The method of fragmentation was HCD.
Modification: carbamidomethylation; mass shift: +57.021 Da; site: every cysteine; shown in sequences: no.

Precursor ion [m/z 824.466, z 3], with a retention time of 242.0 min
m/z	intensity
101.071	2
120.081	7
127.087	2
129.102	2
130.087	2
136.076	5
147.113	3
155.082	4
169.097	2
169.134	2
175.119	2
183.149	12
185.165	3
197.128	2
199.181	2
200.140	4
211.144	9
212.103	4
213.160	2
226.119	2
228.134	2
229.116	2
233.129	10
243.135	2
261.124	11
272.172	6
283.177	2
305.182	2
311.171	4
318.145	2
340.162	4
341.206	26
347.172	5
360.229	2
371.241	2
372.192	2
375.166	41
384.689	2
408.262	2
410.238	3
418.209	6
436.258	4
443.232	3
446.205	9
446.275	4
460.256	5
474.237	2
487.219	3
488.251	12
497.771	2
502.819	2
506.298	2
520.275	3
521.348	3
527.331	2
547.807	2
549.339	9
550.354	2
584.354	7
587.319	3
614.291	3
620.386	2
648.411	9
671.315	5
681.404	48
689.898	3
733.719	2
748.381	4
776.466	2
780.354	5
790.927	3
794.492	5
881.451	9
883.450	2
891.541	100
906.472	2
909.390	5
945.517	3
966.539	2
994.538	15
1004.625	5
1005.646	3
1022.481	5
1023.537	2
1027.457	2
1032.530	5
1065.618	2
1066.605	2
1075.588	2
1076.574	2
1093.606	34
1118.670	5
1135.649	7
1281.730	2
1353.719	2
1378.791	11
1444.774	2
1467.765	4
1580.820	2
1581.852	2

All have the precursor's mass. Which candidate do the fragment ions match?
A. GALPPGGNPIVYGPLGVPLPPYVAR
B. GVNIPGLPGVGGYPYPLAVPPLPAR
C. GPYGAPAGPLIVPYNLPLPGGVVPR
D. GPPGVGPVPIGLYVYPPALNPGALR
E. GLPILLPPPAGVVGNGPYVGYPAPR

Answer C: GPYGAPAGPLIVPYNLPLPGGVVPR. Matched fragment ions of the b and y series: 3 for A, 1 for B, 27 for C, 2 for D and 3 for E.

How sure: 99%
Peak labels: 891.54: y9, 681.40: y7, 375.17: b4, 1093.61: b12, 341.21: y7^2, 994.54: b11, 183.15: internal PL-28, 488.25: internal PYNL, 261.12: internal PY, 1378.79: y13, 233.13: internal PY-28, 549.34: internal PAGPLI, 881.45: b10, 211.14: internal PL, 446.21: b5, 584.35: y6, 272.17: y2, 418.21: a5, 347.17: a4, 671.32: b8, 1118.67: y11, 1004.63: y10, 136.08: Imm-Y, 794.49: y8, 200.14: internal NL-28, 1467.77: b15, 155.08: b2, 436.26: internal PAGPL, 311.17: internal PGGV, 212.10: internal PGG, 446.28: y9^2, 689.90: y13^2, 185.17: internal IV-28, 614.29: b7, 410.24: internal PGGVV, 213.16: internal IV, 527.33: y5, 175.12: y1, 1281.73: y12, 502.82: y10^2, 197.13: internal VP, 228.13: internal NL, 371.24: y3, 1065.62: a12, 127.09: a2, 966.54: a11, 474.24: internal VPYN, 169.10: internal AP, 318.15: b3, 169.13: internal VP-28, 226.12: internal GAP, 1353.72: b14, 1075.59: b12-18